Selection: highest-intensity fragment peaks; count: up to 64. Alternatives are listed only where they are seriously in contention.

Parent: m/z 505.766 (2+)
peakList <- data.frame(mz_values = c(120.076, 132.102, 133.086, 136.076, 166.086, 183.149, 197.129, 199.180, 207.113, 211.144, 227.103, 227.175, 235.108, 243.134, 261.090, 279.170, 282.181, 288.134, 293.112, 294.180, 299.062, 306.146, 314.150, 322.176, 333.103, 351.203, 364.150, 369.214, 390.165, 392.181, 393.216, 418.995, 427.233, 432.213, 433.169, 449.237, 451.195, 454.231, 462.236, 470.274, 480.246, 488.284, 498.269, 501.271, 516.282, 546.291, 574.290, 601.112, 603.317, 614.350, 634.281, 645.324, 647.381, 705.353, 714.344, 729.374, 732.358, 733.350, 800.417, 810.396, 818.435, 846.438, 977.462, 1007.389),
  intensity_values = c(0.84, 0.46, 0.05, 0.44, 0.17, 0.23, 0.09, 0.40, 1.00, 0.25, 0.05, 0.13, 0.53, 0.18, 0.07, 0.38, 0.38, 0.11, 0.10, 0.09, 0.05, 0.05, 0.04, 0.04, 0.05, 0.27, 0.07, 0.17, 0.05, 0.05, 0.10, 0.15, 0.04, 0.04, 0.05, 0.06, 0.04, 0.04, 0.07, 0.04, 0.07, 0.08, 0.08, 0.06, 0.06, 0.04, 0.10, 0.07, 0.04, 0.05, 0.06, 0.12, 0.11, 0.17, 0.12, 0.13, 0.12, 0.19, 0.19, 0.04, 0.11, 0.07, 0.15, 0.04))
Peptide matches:
  AYEPLASFL	very high, 99%
Molecular formula: C49H71N9O14 | Monoisotopic mass: 1009.5120 Da | Share of listed intensity explained: 45% | Backbone bonds with an ion: 6 of 8 | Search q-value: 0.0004 | Order not shown by the fragments: A1-Y2, P4-L5
Fragment assignments: 132.102 (y1), 279.170 (y2), 647.381 (y6), 235.108 (b2), 364.150 (b3), 574.290 (b5), 645.324 (b6), 732.358 (b7), 714.344 (b7-H2O), 207.113 (a2), 546.291 (a5), 282.181 (int(PLA)), 288.134 (int(ASF-H2O)), 306.146 (int(ASF)), 369.214 (int(PLAS)), 390.165 (int(YEP)), 516.282 (int(PLASF)), 136.076 (imm(Y))

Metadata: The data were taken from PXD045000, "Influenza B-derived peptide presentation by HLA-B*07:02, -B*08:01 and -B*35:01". Organism: Homo sapiens. Sample details: strain: C1R.B*35:01; material: B-lymphoblastoid cells; genotype: transfected with HLA-B*35:01; treatment: uninfected; extract: HLA class I peptides immunopurified with W6/32 antibody; fraction: pool 4. The experiment did not involve protease digestion of the sample. Data acquired on Q Exactive.